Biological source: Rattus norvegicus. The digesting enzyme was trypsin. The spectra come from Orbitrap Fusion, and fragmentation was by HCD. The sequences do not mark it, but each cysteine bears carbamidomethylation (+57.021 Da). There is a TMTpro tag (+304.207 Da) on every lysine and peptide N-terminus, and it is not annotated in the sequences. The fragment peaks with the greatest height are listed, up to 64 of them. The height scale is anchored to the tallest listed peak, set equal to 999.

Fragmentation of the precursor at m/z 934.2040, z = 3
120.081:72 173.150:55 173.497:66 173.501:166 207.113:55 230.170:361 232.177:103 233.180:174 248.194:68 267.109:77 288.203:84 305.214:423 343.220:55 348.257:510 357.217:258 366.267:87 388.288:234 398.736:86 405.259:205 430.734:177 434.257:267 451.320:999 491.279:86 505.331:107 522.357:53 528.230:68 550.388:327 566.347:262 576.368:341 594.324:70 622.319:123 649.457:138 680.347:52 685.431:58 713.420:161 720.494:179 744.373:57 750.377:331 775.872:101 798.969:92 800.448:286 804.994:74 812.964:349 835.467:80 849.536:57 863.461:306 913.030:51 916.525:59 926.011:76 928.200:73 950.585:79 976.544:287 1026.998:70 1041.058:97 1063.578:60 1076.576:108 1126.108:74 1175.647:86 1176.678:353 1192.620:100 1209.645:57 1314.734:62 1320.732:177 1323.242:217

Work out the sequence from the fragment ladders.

Neutral precursor mass: 2799.590 Da, from m/z 934.2040 at charge 3+.

The y series is read from the C-terminus and starts from water plus a proton (19.018):
y1 451.320: +432.302 = K(+304.21)
y2 550.388: +99.068 = V
y3 649.457: +99.069 = V
y4 720.494: +71.037 = A
y5 849.536: +129.042 = E
y6 950.585: +101.049 = T
y8 1176.678: +226.093 = possibly E + P
Gap from the last y ion to MH+: 1623.92 = unidentified residues

b series from the N-terminal end, starting value H+ (1.007):
b1 434.257: +433.250 = E with the terminal +304.21
b2 491.279: +57.022 = G
b3 622.319: +131.040 = M
b4 750.377: +128.058 = Q
b5 863.461: +113.084 = L/I
b6 976.544: +113.083 = L/I
b7 1063.578: +87.034 = S
b8 1192.620: +129.042 = E

Between the cleavages of b 1192.620 and y 1176.678, by the precursor mass: 432.31 = K(+304.21)

Combined: EGMQLLSEK<gap 226.093>TEAVVK. These steps give only the mass of each gap. L = Leu or Ile.

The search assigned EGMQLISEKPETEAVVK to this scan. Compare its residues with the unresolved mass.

226.093 Da is PE, whose residues add up to 226.095.
Its calculated mass is 2799.587 Da, and the precursor gives 2799.590.

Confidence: 99%
What each peak is: y1 (451.320); y2 (550.388); y3 (649.457); y4 (720.494); y5 (849.536); y6 (950.585); y8 (1176.678); y9^2 (804.994); y11^2 (913.030); b1 (434.257); b2 (491.279); b3 (622.319); b4 (750.377); b5 (863.461); b6 (976.544); b7 (1063.578); b8 (1192.620); b9^2 (812.964); b11^2 (926.011); b13^2 (1041.058); b14^2 (1076.576); b15^2 (1126.108); b16^2 (1175.647); a3 (594.324); a5 (835.467); precursor-H2O^3 (928.200); internal-PETEA (528.230); cleaved tag (305.214)